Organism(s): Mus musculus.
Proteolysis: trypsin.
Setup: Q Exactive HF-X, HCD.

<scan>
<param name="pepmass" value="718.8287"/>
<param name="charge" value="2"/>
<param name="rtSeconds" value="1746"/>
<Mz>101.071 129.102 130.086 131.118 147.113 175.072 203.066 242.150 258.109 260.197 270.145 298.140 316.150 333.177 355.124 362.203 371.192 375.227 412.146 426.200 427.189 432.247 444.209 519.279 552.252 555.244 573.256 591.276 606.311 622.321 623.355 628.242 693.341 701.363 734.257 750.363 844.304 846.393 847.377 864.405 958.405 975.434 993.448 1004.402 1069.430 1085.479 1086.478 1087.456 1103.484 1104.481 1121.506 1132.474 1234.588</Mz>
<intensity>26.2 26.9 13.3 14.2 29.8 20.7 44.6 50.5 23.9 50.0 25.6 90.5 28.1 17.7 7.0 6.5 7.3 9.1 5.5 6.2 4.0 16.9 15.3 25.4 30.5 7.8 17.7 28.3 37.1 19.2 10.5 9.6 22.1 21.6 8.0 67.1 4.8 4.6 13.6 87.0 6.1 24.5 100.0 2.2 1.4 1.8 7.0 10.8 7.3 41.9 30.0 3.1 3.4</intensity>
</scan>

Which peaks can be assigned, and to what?
147.11 -> y1 +K; 260.20 -> y2 +L; 375.23 -> y3 +D; 432.25 -> y4 +G; 519.28 -> y5 +S; 606.31 -> y6 +S; 693.34 -> y7 +S; 750.36 -> y8 +G; 864.41 -> y9 +N; 993.45 -> y10 +E; 1121.51 -> y11 +Q; 1234.59 -> y12 +L; 203.07 -> b2 +DS; 316.15 -> b3 +L; 444.21 -> b4 +Q; 573.26 -> b5 +E; 129.10 -> y1-H2O; 130.09 -> y1-NH3; 846.39 -> y9-H2O; 847.38 -> y9-NH3; 975.43 -> y10-H2O; 1104.48 -> y11-NH3; 552.25 -> y11-H2O++; 298.14 -> b3-H2O; 426.20 -> b4-H2O; 555.24 -> b5-H2O; 175.07 -> a2; 242.15 -> int(LQ); 258.11 -> int(QE); 371.19 -> int(LQE); 101.07 -> imm Q

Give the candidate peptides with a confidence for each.
DSLQENGSSSGDLK
How sure: 99%

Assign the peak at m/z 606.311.
The annotation at m/z 606.311 is y6, which stands for the last 6 residues (SSGDLK), charge 1+.

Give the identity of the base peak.
Assignment for m/z 993.448: y10, i.e. the last 10 residues (ENGSSSGDLK), charge 1+.

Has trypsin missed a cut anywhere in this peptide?
Zero.